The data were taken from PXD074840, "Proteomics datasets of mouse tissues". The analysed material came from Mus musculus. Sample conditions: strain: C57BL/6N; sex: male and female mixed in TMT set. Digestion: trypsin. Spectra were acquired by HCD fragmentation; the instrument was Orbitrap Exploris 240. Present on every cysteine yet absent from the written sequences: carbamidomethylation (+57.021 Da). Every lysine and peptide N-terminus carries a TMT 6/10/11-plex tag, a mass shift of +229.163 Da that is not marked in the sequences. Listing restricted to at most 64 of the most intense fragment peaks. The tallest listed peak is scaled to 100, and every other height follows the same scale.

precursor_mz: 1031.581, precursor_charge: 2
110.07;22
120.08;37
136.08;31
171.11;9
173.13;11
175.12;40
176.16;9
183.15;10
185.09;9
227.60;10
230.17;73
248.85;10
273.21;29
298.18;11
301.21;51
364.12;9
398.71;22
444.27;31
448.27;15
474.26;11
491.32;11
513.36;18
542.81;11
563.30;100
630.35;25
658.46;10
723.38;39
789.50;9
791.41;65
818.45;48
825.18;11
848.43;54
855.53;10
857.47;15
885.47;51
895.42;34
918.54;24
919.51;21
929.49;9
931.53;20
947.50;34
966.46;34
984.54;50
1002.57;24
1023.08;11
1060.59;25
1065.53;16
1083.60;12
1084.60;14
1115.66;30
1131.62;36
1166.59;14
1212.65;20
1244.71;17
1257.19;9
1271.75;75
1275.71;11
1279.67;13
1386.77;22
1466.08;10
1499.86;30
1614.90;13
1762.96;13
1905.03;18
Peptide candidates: {"AFDLDGVLALPSIAGAFR": 0.99}
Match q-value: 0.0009
From protein: Bifunctional epoxide hydrolase 2 (Ephx2, P34914)
Residues: 7-24
Protein's organism: Mus musculus
Neutral mass: 2061.147 Da
Cleavage: one end was not made by the enzyme
Annotation: 120.08 immonium F; 175.12 y1; 185.09 int. PS; 230.17 cleaved tag; 273.21 a1; 298.18 int. LPS; 301.21 b1; 448.27 b2; 563.30 b3; 791.41 b5; 818.45 y8; 848.43 b6; 919.51 a7; 929.49 b7-18; 931.53 y9; 947.50 b7; 1002.57 y10; 1060.59 b8; 1115.66 y11; 1131.62 b9; 1244.71 b10; 1271.75 y13; 1386.77 y14; 1499.86 y15; 1614.90 y16